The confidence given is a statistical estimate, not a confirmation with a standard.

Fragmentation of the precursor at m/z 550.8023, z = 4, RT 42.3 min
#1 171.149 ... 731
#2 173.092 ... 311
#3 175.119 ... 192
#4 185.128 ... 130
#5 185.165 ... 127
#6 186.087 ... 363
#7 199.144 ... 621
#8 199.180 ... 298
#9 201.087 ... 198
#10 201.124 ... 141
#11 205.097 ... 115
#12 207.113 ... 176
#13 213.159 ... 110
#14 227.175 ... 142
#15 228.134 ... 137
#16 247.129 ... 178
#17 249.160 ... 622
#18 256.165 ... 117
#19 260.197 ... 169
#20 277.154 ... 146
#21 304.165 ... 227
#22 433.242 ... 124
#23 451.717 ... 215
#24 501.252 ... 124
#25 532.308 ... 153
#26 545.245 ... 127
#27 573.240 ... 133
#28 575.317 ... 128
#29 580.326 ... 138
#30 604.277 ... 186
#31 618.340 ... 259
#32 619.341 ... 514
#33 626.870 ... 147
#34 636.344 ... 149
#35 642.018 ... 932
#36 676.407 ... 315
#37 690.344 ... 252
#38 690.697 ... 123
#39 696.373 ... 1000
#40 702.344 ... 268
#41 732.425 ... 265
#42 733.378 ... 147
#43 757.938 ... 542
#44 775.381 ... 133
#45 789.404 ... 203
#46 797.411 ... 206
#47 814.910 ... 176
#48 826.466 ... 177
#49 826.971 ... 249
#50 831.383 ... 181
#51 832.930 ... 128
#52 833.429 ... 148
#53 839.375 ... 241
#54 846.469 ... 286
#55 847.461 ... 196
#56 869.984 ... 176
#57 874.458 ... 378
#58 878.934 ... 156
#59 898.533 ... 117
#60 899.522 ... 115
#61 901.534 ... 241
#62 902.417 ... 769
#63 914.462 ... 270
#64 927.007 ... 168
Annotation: y2 +IK at 260.197, y8 at 898.533, y11++ +TPR at 626.870, y12++ +V at 676.407, y13++ +Y at 757.938, y14++ +H at 826.466, y15++ +S at 869.984, y15+++ at 580.326, y16++ +N at 927.007, y16+++ at 618.340, y17+++ +A at 642.018, y18+++ +Y at 696.373, b2 +IY at 277.154, b7-H2O at 831.383, a2 at 249.160, y14++ isotope at 826.971
Best match: IYANSHYVTPRPTLQQAIK (0.99)
PTMs: none | Formula: C100H158N28O28 | Calculated mass: 2199.1800 Da | Intensity explained: 33% | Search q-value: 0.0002 | Source protein: UvrABC system protein B (uvrB, A1B1L9) | Organism: Paracoccus denitrificans | Measured neutral mass: 2199.180 Da | Stretches of unproven order: T9-R11, P12-A17, I18-K19
Likely interfering peptide: AALNLSVAGASK, charge 2, m/z 551.32; its peaks: b3 at 256.165, y5 at 433.242, y6 at 532.308, y7 at 619.341, y8 at 732.425, y9 at 846.469

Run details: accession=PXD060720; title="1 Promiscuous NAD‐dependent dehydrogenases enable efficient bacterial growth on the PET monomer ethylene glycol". In terms of species, the sample is from Paracoccus denitrificans SD1. Sample details: material: cells. Proteolytic enzyme: trypsin. Acquisition: HCD on Orbitrap Exploris 480.